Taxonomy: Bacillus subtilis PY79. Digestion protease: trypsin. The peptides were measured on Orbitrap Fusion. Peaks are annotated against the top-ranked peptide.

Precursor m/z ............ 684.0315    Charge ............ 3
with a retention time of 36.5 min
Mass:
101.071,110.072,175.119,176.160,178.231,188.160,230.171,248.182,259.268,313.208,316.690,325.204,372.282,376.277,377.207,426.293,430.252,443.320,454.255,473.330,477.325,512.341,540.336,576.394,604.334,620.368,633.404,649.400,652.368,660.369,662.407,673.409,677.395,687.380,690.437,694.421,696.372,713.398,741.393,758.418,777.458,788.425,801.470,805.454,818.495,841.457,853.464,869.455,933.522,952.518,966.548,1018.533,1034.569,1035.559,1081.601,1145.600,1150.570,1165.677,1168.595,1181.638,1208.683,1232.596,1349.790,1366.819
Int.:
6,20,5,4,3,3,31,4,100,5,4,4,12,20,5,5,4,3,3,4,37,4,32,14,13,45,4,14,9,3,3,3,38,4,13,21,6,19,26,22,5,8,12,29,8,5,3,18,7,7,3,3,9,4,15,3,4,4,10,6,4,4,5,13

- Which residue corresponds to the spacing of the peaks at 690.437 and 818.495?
  For a gap of 128.058, the match is glutamine (Q), with residue mass 128.059.

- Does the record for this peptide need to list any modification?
  Yes. To be listed: a TMT 6/10/11-plex tag on the N-terminus, oxidation on M1 and a TMT 6/10/11-plex tag on K13.

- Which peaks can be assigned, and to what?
    101.071 immonium Q
  110.072 immonium H
  230.171 cleaved tag
  376.277 y1
  377.207 b1
  426.293 b2-CH4SO
  477.325 y2
  540.336 b3-CH4SO
  576.394 y3
  604.334 b3
  673.409 y4-NH3
  677.395 b4-CH4SO
  690.437 y4
  713.398 a4
  741.393 b4
  801.470 y5-NH3
  805.454 b5-CH4SO
  818.495 y5
  841.457 a5
  869.455 b5
  933.522 y6
  952.518 b6-CH4SO
  1034.569 y7
  1168.595 b8-CH4SO
  1181.638 y8
  1232.596 b8

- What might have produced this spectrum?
  (+229.16)-M(+15.99)INHQFTDQNVTK(+229.16)
Match probability: 0.99

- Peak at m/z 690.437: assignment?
  The peak at m/z 690.437 is y4: the last 4 residues (NVTK), charge 1+.

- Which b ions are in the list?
  b1, b3, b4, b5 and b8.